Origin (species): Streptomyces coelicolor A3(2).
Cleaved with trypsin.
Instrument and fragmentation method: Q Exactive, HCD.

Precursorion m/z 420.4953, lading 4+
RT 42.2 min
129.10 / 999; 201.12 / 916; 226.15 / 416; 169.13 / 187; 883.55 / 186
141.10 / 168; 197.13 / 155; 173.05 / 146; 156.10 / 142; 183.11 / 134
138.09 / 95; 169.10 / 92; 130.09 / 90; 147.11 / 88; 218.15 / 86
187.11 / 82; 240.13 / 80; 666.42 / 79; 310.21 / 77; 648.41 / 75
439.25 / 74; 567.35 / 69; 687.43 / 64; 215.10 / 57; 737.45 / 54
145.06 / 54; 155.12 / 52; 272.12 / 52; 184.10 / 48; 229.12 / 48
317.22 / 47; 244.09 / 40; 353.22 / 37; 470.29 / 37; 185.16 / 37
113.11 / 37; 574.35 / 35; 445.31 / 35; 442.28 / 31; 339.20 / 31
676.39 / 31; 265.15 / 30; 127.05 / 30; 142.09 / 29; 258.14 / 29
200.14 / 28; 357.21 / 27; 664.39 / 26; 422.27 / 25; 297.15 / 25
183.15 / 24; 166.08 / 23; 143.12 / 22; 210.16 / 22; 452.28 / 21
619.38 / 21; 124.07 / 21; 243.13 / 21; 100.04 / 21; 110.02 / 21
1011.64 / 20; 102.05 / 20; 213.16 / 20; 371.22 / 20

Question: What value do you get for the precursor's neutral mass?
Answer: (m/z − 1.00728) × 4 = 1677.952 Da.

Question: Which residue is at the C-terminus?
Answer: K = lysine.

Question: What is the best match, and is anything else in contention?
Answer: DLVDGAPKPVLEKVAK
Estimated probability: 0.99

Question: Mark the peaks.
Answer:
147.11  y1+
218.15  y2+
317.22  y3+
445.31  y4+
574.35  y5+
687.43  y6+
883.55  y8+
442.28  y8++
1011.64  y9+
676.39  y13++
229.12  b2+
129.10  y1-H2O+
130.09  y1-NH3+
200.14  y2-H2O+
201.12  a2+
244.09  int DGA
272.12  int VDG
310.21  int PVL
339.20  int EKV-H2O
353.22  int LEK-H2O
357.21  int EKV
371.22  int LEK
422.27  int PKPV
439.25  int PVLE
470.29  int VLEK
567.35  int PVLEK
664.39  int PKPVLE
666.42  int PVLEKV
102.05  imm. E

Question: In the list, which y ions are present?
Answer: y1, y2, y3, y4, y5, y6, y8, y9 and y13.